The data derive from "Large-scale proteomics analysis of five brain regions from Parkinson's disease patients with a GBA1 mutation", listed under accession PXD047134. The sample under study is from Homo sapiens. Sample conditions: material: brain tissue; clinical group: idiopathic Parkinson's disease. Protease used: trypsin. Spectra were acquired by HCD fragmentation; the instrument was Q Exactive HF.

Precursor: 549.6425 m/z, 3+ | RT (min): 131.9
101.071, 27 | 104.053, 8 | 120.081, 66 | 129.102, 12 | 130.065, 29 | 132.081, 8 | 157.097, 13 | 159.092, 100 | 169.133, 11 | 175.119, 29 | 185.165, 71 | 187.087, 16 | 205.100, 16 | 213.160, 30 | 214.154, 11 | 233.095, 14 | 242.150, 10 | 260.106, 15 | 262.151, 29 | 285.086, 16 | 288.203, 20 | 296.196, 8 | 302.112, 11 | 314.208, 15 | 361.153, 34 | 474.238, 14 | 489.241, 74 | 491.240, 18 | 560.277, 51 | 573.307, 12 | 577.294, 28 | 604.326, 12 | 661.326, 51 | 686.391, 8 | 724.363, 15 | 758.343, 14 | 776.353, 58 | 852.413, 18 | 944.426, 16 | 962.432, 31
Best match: LEKPLTIGAFSLN(+0.98)SR - 75%
Neutral mass: 1645.906 Da
Identified fragments: 175.119 is y(1) | 262.151 is y(2) | 577.294 is y(5) | 724.363 is y(6) | 852.413 is y(8) | 242.150 is int IGA | 120.081 is imm(F)